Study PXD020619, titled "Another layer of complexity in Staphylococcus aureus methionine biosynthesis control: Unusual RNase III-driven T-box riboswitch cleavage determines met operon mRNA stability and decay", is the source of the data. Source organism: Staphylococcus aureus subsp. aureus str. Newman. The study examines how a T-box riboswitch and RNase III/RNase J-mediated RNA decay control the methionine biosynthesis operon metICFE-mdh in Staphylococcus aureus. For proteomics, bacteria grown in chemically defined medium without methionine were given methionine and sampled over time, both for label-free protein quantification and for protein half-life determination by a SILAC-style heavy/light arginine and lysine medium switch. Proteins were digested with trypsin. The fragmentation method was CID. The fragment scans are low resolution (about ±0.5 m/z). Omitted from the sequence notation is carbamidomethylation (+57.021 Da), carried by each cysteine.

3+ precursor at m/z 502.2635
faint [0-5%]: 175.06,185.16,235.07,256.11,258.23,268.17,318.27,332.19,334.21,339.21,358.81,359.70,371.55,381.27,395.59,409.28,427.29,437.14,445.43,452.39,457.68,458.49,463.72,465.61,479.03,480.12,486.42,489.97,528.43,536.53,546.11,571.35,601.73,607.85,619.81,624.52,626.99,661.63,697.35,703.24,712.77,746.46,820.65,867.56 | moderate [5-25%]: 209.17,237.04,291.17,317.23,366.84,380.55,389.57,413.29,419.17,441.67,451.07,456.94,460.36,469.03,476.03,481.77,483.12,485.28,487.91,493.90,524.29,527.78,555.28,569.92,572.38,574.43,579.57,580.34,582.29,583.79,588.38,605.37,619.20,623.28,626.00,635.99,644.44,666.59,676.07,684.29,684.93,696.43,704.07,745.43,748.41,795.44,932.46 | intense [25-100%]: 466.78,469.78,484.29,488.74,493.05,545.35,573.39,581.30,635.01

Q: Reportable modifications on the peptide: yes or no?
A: Yes. To be listed: a heavy SILAC label on K14.

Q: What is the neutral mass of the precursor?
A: 1503.769 Da, the result of (m/z minus 1.00728) times 3.

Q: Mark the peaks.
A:
209.17 a2
237.04 b2
268.17 y2
339.21 y3
380.55 b7^2
413.29 b12^3
441.67 y8^2
451.07 b4 or b13^3
466.78 b9^2
527.78 y10^2
573.39 y5
574.43 y5 13C
583.79 b11^2
605.37 b6-H2O
619.20 b12^2
623.28 b6
635.01 y12^2
684.29 y13^2
745.43 y7
746.46 y7 13C
932.46 b9

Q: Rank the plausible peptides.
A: HVVDATHGDPHALK[Label:13C(6)15N(2)]
How sure: secure, 99%

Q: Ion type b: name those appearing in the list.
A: b2, b6, b7, b9, b11 and b12.

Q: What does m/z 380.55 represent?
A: m/z 380.55 is due to b7^2, that is, the first 7 residues (HVVDATH), charge 2+.